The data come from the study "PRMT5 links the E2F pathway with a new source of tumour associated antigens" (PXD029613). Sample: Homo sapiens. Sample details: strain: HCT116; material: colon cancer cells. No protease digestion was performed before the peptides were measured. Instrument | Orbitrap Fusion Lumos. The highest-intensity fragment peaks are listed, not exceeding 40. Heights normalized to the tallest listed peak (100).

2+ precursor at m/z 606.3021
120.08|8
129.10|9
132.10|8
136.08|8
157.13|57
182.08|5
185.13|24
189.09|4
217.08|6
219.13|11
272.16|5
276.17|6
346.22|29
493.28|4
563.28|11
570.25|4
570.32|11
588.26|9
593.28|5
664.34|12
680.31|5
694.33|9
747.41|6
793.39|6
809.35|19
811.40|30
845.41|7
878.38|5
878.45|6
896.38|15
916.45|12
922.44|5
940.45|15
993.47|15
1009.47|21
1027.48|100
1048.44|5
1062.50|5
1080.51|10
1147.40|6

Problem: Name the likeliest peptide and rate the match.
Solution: ALSEFKAMDSI, 0.99

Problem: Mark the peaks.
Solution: y1 132.10, y2 219.13, y6 664.34, y7 811.40, y8 940.45, y9 1027.48, b2 185.13, b3 272.16, b7 747.41, b8 878.45, b9 993.47, b10 1080.51, y7-H2O 793.39, y8-H2O 922.44, y9-H2O 1009.47, b10-H2O 1062.50, a2 157.13, int SE-CO 189.09, int SE 217.08, int FK 276.17, immonium F 120.08

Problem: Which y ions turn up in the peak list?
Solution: y1, y2, y6, y7, y8 and y9.

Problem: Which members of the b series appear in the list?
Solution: b2, b3, b7, b8, b9 and b10.

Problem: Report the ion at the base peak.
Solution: At m/z 1027.48 the ion is y9, which denotes the last 9 residues (SEFKAMDSI), charge 1+.

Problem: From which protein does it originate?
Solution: Catenin alpha-1 (CTNNA1, P35221), residues 896 to 906.